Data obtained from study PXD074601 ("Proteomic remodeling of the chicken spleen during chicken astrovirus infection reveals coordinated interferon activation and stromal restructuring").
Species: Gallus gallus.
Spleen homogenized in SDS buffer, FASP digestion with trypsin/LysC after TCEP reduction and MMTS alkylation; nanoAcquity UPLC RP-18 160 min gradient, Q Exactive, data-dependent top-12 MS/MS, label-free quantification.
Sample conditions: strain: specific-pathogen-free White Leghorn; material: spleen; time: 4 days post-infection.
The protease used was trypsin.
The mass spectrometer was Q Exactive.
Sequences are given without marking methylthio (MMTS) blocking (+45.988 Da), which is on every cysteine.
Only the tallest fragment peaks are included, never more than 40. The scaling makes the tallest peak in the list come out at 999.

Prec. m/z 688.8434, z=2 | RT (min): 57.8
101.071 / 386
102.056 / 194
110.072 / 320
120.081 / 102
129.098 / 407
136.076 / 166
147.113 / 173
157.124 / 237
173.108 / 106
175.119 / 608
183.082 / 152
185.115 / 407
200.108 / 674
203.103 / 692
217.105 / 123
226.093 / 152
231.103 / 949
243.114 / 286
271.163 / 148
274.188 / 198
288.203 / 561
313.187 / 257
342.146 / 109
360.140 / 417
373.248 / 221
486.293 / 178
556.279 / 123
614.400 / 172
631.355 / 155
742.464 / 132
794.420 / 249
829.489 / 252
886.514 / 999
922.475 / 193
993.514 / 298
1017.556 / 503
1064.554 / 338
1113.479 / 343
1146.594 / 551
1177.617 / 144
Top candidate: TEEMGSQQLVVR - secure
Modified residues: none | Molecular formula: C56H97N17O21S | Theoretical neutral mass: 1375.6766 Da | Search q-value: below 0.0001 | Protein's organism: Gallus gallus | Precursor neutral mass: 1375.672 Da
Labelled peaks:
101.071 / 386 [imm Q]
102.056 / 194 [imm E]
110.072 / 320 [none]
120.081 / 102 [none]
129.098 / 407 [none]
136.076 / 166 [none]
147.113 / 173 [none]
157.124 / 237 [none]
173.108 / 106 [none]
175.119 / 608 [y1]
183.082 / 152 [none]
185.115 / 407 [none]
200.108 / 674 [none]
203.103 / 692 [a2]
217.105 / 123 [none]
226.093 / 152 [none]
231.103 / 949 [none]
243.114 / 286 [none]
271.163 / 148 [none]
274.188 / 198 [y2]
288.203 / 561 [none]
313.187 / 257 [none]
342.146 / 109 [none]
360.140 / 417 [b3]
373.248 / 221 [none]
486.293 / 178 [none]
556.279 / 123 [none]
614.400 / 172 [y5]
631.355 / 155 [none]
742.464 / 132 [y6]
794.420 / 249 [none]
829.489 / 252 [y7]
886.514 / 999 [y8]
922.475 / 193 [none]
993.514 / 298 [none]
1017.556 / 503 [y9]
1064.554 / 338 [none]
1113.479 / 343 [none]
1146.594 / 551 [y10]
1177.617 / 144 [none]